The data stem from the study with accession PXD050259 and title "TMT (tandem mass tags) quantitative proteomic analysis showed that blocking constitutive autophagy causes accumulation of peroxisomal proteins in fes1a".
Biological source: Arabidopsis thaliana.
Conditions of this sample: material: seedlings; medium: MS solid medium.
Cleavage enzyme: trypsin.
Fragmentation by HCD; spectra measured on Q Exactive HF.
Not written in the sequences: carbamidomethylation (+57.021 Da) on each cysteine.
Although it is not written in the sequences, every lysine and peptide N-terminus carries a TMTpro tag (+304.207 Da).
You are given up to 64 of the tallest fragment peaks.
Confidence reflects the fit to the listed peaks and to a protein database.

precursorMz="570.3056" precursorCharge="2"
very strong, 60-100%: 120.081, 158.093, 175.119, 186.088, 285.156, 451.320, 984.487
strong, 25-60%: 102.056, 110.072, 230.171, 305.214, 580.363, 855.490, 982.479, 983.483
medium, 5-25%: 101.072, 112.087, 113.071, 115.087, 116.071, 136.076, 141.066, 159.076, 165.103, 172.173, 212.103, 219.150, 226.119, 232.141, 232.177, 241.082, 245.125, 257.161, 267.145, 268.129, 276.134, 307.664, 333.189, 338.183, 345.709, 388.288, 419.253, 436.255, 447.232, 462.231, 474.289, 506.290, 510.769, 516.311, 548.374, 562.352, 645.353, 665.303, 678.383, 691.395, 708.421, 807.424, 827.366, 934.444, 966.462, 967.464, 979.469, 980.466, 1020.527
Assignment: MIEEASR (45%); MEIEASR (45%)
Fragment matches (first sequence): imm(E) at 102.06, imm(R-NH3) at 112.09, y1-NH3 at 158.09, y1 at 175.12, y2-NH3 at 245.13, whole tag at 305.21, y3 at 333.19, b1 at 436.26, y4 at 462.23, b3 at 678.38, b4 at 807.42